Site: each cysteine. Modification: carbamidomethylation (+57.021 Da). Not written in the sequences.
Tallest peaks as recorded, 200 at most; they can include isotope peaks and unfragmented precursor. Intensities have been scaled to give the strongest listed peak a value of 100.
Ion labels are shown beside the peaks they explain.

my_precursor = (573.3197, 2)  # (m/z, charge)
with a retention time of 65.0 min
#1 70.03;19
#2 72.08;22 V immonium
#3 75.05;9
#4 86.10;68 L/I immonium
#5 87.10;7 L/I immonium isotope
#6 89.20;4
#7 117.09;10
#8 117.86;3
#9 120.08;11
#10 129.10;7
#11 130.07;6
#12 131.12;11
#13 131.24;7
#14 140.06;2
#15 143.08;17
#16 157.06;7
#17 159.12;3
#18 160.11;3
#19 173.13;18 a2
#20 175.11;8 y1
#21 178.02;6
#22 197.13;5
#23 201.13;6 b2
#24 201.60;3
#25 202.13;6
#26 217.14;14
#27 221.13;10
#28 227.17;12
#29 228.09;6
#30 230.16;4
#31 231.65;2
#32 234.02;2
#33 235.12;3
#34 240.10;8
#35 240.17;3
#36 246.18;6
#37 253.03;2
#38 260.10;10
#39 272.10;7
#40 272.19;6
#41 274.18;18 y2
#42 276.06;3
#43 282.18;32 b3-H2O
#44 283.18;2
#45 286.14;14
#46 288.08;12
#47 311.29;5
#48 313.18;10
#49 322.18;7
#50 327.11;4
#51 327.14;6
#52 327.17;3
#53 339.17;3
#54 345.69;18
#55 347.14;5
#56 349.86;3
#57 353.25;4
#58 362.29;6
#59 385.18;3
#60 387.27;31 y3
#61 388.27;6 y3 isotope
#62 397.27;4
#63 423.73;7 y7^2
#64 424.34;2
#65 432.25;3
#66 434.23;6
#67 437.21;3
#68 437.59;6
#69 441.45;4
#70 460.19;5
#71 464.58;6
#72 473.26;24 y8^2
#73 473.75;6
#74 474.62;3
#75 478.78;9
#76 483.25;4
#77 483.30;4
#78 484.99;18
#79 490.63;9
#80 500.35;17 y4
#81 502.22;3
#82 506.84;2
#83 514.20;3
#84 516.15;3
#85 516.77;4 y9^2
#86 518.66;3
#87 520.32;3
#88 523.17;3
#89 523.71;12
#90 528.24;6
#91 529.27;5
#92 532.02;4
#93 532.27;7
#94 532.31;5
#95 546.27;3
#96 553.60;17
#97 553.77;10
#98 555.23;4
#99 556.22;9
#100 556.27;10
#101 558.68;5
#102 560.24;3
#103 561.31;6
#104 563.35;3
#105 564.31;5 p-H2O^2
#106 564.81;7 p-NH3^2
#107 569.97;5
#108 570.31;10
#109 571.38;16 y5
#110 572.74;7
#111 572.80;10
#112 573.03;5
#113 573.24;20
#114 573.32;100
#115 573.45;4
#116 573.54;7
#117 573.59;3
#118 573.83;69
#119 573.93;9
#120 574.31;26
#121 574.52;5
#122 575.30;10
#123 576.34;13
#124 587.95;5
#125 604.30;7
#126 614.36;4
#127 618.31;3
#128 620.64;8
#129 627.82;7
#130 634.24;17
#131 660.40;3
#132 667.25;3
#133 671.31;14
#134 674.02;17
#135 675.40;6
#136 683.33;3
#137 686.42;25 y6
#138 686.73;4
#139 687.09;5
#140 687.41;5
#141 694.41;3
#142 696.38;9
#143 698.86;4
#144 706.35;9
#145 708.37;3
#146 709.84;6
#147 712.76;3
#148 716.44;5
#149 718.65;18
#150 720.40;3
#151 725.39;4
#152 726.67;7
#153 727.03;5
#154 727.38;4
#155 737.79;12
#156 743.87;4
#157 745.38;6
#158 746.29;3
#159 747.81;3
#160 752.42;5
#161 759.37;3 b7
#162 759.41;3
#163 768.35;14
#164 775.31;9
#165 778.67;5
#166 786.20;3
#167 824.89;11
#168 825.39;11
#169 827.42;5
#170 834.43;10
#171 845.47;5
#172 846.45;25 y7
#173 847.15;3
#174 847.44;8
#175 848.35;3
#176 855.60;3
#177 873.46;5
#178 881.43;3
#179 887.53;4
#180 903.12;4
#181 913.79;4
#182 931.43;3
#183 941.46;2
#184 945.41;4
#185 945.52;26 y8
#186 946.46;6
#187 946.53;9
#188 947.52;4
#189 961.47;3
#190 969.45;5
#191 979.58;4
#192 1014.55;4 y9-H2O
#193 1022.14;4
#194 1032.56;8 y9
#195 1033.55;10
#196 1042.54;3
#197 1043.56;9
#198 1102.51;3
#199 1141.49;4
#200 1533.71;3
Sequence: ISVCDALIVR
Chance of being right: 0.99
Molecular formula: C49H88N14O15S
Bonds covered: 9 of 9
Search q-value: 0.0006
Protein: D-3-phosphoglycerate dehydrogenase (L484_004985, W9S6H0)
Position in protein: 127-136
Neutral mass: 1144.625 Da
Residues the ladder does not order: none

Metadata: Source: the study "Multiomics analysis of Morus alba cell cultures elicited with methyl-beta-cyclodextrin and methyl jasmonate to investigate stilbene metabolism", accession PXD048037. Sample from Morus alba. Sample details: material: suspension culture cells; extract: total protein, phenol extraction, tryptic digest. Enzymatic digestion was performed using trypsin. Instrument and fragmentation method: 6550 iFunnel Q-TOF LC/MS, CID.